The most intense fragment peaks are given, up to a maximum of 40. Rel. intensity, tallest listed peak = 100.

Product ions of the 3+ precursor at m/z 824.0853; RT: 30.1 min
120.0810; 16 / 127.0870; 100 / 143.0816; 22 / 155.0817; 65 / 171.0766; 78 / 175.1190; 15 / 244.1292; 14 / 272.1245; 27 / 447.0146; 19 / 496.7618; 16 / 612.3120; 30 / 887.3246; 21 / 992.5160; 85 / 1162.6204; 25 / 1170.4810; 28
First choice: GPP[Oxidation]GSAGAP[Oxidation]GKDGLNGLP[Oxidation]GPIGP[Oxidation]P[Oxidation]GPR
Probability: 15%
Close rivals: GPP[Oxidation]GSAGAP[Oxidation]GKDGLNGLP[Oxidation]GPIGPP[Oxidation]GP[Oxidation]R, probability 15%
Precursor neutral mass: 2469.234 Da
Identified fragments for the first candidate:
  127.0870 a2
  992.5160 y10
  171.0766 P[Oxidation]G internal
  155.0817 b2
  612.3120 y6
  1162.6204 y12
  143.0816 P[Oxidation]G-CO internal
  496.7618 y10²⁺
  175.1190 y1
  244.1292 KD internal

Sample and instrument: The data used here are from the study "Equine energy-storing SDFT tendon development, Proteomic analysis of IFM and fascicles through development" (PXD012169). The origin of the sample is Equus caballus. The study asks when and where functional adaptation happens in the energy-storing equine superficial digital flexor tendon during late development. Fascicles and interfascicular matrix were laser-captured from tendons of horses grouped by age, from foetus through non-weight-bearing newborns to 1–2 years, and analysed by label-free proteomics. Sample conditions: material: superficial digital flexor tendon fascicles; time: 1-2 years. Proteins were cut into peptides with trypsin. Data acquired on Q Exactive.